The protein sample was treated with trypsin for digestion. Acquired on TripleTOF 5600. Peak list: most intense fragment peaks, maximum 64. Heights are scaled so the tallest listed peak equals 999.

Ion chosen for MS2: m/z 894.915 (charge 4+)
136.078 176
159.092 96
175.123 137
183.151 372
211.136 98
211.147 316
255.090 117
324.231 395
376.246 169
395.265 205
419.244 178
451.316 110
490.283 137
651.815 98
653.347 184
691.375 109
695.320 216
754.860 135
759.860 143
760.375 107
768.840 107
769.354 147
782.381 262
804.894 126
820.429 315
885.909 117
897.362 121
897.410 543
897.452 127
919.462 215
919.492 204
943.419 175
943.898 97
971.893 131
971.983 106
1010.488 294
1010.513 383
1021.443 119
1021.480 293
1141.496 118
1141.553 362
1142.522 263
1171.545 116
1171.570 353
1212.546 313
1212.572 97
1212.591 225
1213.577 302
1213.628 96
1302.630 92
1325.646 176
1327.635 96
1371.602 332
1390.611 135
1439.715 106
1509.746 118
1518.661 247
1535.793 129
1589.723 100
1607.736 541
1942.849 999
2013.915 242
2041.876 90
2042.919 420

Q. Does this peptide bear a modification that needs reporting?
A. Yes. Modification list: an iTRAQ 8-plex tag on the N-terminus.

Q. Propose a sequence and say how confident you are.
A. [+304.2054]-AWEEVHDMSFAYDGVPLLAMLDEYAMLR
Confidence: 99%

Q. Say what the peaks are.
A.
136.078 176 immonium Y
159.092 96 immonium W
175.123 137 ?
183.151 372 ?
211.136 98 ?
211.147 316 ?
255.090 117 ?
324.231 395 int PLL
376.246 169 b1
395.265 205 int PLLA
419.244 178 y3
451.316 110 ?
490.283 137 y4
651.815 98 b8++
653.347 184 y5
691.375 109 b3
695.320 216 b9++
754.860 135 ?
759.860 143 b10-H2O++
760.375 107 ?
768.840 107 ?
769.354 147 ?
782.381 262 y6
804.894 126 ?
820.429 315 b4
885.909 117 b12++
897.362 121 ?
897.410 543 y7
897.452 127 ?
919.462 215 ?
919.492 204 b5
943.419 175 b13++
943.898 97 ?
971.893 131 ?
971.983 106 ?
1010.488 294 y8
1010.513 383 ?
1021.443 119 ?
1021.480 293 b15++
1141.496 118 ?
1141.553 362 y9
1142.522 263 ?
1171.545 116 ?
1171.570 353 b7
1212.546 313 ?
1212.572 97 y10
1212.591 225 ?
1213.577 302 ?
1213.628 96 ?
1302.630 92 b8
1325.646 176 y11
1327.635 96 ?
1371.602 332 ?
1390.611 135 ?
1439.715 106 ?
1509.746 118 ?
1518.661 247 ?
1535.793 129 y13
1589.723 100 b11-H2O
1607.736 541 b11
1942.849 999 b14
2013.915 242 ?
2041.876 90 ?
2042.919 420 ?

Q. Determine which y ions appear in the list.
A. y3, y4, y5, y6, y7, y8, y9, y10, y11 and y13.

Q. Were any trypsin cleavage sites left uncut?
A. None were missed.

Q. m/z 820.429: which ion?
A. m/z 820.429: b4, the first 4 residues (AWEE), charge 1+.